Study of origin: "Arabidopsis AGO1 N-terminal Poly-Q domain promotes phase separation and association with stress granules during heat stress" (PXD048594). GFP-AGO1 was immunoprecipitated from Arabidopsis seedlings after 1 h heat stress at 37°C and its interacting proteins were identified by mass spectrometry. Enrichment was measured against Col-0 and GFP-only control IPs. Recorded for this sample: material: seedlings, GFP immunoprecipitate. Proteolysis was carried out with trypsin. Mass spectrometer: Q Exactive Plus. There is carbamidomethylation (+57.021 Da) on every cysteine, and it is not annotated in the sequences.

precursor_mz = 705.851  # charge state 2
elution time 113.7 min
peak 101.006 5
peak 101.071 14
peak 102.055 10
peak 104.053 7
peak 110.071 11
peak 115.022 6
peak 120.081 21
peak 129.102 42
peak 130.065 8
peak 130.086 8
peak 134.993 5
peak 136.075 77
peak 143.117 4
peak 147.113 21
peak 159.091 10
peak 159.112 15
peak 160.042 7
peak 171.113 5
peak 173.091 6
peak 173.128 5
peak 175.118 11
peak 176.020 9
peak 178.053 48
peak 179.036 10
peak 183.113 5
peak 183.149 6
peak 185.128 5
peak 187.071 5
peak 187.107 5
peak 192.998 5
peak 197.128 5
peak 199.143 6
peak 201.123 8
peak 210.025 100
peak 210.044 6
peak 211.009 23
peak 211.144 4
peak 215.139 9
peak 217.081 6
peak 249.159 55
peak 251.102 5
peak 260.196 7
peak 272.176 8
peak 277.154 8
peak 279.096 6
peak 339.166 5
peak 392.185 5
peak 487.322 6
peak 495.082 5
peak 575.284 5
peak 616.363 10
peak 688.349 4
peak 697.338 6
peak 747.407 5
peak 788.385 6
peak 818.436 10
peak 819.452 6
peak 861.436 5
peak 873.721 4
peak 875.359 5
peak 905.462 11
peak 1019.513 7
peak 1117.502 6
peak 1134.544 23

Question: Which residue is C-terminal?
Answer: Lysine (K)

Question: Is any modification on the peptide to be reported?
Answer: No modification to report.

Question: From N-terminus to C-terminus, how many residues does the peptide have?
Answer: It has 12 residues.

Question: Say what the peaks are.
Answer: 102.055 -> imm E; 104.053 -> imm M; 129.102 -> y1-H2O; 130.086 -> y1-NH3; 136.075 -> imm Y; 147.113 -> y1; 249.159 -> a2; 260.196 -> y2; 277.154 -> b2; 392.185 -> b3; 487.322 -> y4; 616.363 -> y5; 697.338 -> precursor-NH3 2+; 747.407 -> y6; 818.436 -> y7; 905.462 -> y8; 1019.513 -> y9; 1117.502 -> y10-NH3; 1134.544 -> y10

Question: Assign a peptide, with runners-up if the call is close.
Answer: LYDNSAMENLLK [0.99]

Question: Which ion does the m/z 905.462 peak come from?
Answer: At m/z 905.462: y8, corresponding to the last 8 residues (SAMENLLK), charge 1+.